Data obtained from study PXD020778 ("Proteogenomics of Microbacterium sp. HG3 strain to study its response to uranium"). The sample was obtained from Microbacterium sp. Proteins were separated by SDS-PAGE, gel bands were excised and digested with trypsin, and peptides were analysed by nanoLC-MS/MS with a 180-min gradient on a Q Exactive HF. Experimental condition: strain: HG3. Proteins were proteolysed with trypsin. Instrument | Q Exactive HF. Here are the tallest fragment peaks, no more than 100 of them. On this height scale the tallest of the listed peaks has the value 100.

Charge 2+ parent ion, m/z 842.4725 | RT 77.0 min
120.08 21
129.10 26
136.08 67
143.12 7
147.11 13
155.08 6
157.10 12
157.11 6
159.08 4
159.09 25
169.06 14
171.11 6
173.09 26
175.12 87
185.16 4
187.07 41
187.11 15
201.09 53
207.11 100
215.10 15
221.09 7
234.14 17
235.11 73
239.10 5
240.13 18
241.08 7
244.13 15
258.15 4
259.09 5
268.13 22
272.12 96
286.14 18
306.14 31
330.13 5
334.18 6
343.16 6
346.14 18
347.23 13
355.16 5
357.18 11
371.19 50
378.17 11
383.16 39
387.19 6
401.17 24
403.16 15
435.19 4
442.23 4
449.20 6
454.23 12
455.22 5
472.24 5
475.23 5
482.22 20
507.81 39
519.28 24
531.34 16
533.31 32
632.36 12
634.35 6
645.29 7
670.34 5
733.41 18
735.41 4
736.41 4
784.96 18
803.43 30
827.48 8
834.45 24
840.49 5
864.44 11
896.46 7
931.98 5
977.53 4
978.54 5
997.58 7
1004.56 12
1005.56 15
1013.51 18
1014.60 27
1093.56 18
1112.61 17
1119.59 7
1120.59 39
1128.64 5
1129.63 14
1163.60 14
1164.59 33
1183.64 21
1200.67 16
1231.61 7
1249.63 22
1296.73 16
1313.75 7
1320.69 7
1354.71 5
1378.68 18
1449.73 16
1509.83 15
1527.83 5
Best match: DGVVLADGLAIESLRR
P(correct): 0.50
Runners-up: DGVVIADGLAIESLRR (0.50)
These differ only by I and L, which have the same mass.
Explained peaks, taking the likeliest candidate: 157.11 y1-H2O+ | 175.12 y1+ | 244.13 a3+ | 272.12 b3+ | 286.14 internal DGL | 357.18 internal LADG | 371.19 b4+ | 507.81 y9++ | 531.34 y4+ | 670.34 b7+ | 784.96 y15++ | 997.58 y9-NH3+ | 1014.60 y9+ | 1112.61 y10-NH3+ | 1129.63 y10+ | 1183.64 y11-NH3+ | 1200.67 y11+ | 1296.73 y12-NH3+ | 1313.75 y12+ | 1509.83 b15+
Likely also present: EAYGVADLETTPFAAK, charge 2, m/z 841.91; its peaks: 147.11 y1+ | 201.09 b2+ | 533.31 y5+ | 634.35 y6+ | 735.41 y7+ | 864.44 y8+ | 977.53 y9+